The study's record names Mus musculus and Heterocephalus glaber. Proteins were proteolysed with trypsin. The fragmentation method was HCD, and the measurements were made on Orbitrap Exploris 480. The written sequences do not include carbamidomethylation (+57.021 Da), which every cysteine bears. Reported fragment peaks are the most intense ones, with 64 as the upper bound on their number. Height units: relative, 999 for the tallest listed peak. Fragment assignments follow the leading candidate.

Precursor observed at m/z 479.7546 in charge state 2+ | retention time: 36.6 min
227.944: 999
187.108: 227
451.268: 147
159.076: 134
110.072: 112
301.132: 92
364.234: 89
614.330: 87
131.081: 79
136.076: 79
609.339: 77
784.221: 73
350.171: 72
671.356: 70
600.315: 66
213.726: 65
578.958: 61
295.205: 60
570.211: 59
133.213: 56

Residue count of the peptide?
9 residues.

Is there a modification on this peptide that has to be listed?
No modifications to list.

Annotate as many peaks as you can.
110.072 = immonium H | 131.081 = a2 | 136.076 = immonium Y | 159.076 = b2 | 187.108 = y2 | 350.171 = y3 | 364.234 = int. LLH | 451.268 = int. SLLH | 600.315 = y5 | 609.339 = b6

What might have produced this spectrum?
TGSLLHYPA, 99%

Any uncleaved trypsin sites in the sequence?
Missed cleavages: none.

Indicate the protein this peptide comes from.
Proline dehydrogenase (LOC101699174, A0AAX6P4I4, Heterocephalus glaber), residues 610 to 618; the same sequence is also encoded elsewhere (other genes: 1).